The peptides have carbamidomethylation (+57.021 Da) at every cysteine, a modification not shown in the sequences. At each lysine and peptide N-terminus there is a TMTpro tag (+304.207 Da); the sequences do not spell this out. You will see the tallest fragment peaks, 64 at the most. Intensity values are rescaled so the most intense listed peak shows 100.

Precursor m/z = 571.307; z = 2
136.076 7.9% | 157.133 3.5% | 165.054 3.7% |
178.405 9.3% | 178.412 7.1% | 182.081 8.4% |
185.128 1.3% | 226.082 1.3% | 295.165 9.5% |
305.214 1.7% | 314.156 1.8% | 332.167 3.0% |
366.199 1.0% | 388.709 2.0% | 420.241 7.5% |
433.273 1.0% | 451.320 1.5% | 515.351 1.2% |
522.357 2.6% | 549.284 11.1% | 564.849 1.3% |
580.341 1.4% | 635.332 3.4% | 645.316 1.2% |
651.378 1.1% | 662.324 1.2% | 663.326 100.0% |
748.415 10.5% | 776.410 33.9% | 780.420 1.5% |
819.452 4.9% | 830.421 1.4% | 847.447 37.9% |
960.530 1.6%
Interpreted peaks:
y1 +Y 182.081
y2 +L 295.165
y3 +A 366.199
b1 +D 420.241
b2 +E 549.284
b3 +N 663.326
b4 +L 776.410
b5 +A 847.447
b6 +L 960.530
b3-H2O 645.316
b5-NH3 830.421
a3 635.332
a4 748.415
a5 819.452
int. LA-CO 157.133
int. LA 185.128
imm Y 136.076
intact tag 305.214
Match: DENLALY
Confidence: secure
Mods: only the fixed ones | Molecular formula: C45[13C]7H81N9[15N]2O17 | Bond coverage: 6 of 6 | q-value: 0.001 | Protein match: Transferrin receptor protein 1 (TFRC, P02786) | Position in protein: 162-168 | Taxon: Homo sapiens | Termini: one end was not made by the enzyme | Order taken from the database: none

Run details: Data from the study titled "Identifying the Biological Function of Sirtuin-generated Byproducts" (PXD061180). This sample is of Homo sapiens origin. Sample conditions: strain: HCT116; material: cell lysate; extract: soluble fraction after 48-58 °C heat gradient; multiplexed treatments: water control, O-acetyl-ADP-ribose, ADP-ribose, nicotinamide, NAD, AMP (1 mM each). Protease used: trypsin. Mass spectrometer: Orbitrap Fusion Lumos. Fragmentation method: HCD.